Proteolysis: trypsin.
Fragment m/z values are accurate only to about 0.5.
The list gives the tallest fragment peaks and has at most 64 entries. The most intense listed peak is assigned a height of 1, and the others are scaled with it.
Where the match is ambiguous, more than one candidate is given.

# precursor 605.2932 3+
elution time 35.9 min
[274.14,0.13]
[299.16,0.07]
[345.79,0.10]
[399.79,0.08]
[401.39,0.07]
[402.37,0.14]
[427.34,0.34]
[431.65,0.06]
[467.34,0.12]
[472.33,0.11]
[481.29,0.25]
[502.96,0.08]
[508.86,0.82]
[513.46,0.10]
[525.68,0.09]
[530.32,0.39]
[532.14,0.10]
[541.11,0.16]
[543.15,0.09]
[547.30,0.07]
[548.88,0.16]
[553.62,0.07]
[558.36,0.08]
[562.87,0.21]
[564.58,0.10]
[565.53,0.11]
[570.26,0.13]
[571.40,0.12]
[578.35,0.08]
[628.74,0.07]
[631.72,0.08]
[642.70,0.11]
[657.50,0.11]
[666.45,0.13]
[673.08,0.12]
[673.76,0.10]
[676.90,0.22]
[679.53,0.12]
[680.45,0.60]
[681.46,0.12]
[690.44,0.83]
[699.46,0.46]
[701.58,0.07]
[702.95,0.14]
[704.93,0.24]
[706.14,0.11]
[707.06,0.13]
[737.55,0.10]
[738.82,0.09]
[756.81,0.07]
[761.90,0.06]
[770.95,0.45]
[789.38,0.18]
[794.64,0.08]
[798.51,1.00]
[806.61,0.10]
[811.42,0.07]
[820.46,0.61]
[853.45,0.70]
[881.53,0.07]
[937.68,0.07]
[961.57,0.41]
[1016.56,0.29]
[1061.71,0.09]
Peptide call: VRAEDAGVYYC[Carbamidomethyl]QQVR
Posterior probability: 0.99
Mods: carbamidomethylation on C11; Precursor mass error: +0.0 ppm; Intensity explained: 61%; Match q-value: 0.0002; Taxon: Rattus norvegicus; Precursor neutral mass: 1812.858 Da; Residues whose order the peaks leave open: V1-G7
Fragment matches:
[274.14,0.13] [y2+]
[299.16,0.07] [?]
[345.79,0.10] [y5++]
[399.79,0.08] [b8++]
[401.39,0.07] [?]
[402.37,0.14] [y3+]
[427.34,0.34] [y6++]
[431.65,0.06] [?]
[467.34,0.12] [?]
[472.33,0.11] [b9-H2O++]
[481.29,0.25] [b9++]
[502.96,0.08] [?]
[508.86,0.82] [y7++]
[513.46,0.10] [?]
[525.68,0.09] [?]
[530.32,0.39] [y4+]
[532.14,0.10] [?]
[541.11,0.16] [?]
[543.15,0.09] [?]
[547.30,0.07] [?]
[548.88,0.16] [?]
[553.62,0.07] [?]
[558.36,0.08] [y8++]
[562.87,0.21] [b10++]
[564.58,0.10] [?]
[565.53,0.11] [?]
[570.26,0.13] [?]
[571.40,0.12] [?]
[578.35,0.08] [?]
[628.74,0.07] [?]
[631.72,0.08] [?]
[642.70,0.11] [?]
[657.50,0.11] [?]
[666.45,0.13] [?]
[673.08,0.12] [?]
[673.76,0.10] [?]
[676.90,0.22] [?]
[679.53,0.12] [?]
[680.45,0.60] [?]
[681.46,0.12] [?]
[690.44,0.83] [y5+]
[699.46,0.46] [b7+]
[701.58,0.07] [?]
[702.95,0.14] [?]
[704.93,0.24] [?]
[706.14,0.11] [?]
[707.06,0.13] [b12++]
[737.55,0.10] [?]
[738.82,0.09] [?]
[756.81,0.07] [?]
[761.90,0.06] [b13-H2O++]
[770.95,0.45] [b13++]
[789.38,0.18] [?]
[794.64,0.08] [?]
[798.51,1.00] [b8+]
[806.61,0.10] [?]
[811.42,0.07] [b14-H2O++]
[820.46,0.61] [b14++]
[853.45,0.70] [y6+]
[881.53,0.07] [?]
[937.68,0.07] [?]
[961.57,0.41] [b9+]
[1016.56,0.29] [y7+]
[1061.71,0.09] [?]